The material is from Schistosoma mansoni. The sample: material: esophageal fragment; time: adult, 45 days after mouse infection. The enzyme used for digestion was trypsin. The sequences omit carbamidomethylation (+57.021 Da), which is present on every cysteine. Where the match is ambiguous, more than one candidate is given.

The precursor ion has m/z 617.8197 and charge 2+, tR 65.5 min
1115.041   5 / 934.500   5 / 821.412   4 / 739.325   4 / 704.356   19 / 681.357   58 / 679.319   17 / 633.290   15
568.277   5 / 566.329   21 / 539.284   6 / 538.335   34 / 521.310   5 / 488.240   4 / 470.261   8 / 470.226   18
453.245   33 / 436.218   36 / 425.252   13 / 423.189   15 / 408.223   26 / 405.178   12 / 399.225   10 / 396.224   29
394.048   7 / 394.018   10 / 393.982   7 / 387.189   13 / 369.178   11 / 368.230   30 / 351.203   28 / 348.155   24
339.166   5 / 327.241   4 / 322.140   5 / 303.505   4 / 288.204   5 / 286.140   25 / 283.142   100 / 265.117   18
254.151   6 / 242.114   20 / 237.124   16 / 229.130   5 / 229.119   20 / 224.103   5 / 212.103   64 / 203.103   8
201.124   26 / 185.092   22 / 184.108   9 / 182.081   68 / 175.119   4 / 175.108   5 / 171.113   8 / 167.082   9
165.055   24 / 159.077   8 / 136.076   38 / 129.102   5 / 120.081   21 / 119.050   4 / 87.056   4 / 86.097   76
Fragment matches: {"y1": 182.081, "b2": 212.103, "b3": 283.142, "b4": 396.224, "b5": 453.245, "b6": 566.329, "b7": 681.357, "y2-H2O": 265.117, "y4-H2O": 423.189, "b5-NH3": 436.218, "b10-H2O": 934.500, "a2": 184.108, "a4": 368.230, "a5": 425.252, "a6": 538.335, "int. GT": 159.077, "int. IG": 171.113, "int. TT-CO": 175.108, "int. TT-H2O": 185.092, "int. ID-CO": 201.124, "int. TT": 203.103, "int. ID": 229.119, "int. GID": 286.140, "int. DLGT": 387.189, "int. IGID": 399.225, "immonium L/I": 86.097, "immonium N": 87.056, "immonium Y": 136.076}
Ranking: {"PNAIGIDLGTTY": 0.99}
PTMs: none | Formula: C55H87N13O19 | Mass error: +0.6 ppm | Bond coverage: 7 of 11 | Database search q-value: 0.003 | Measured neutral mass: 1233.625 Da | Residues whose order the peaks leave open: P1-N2, L8-T11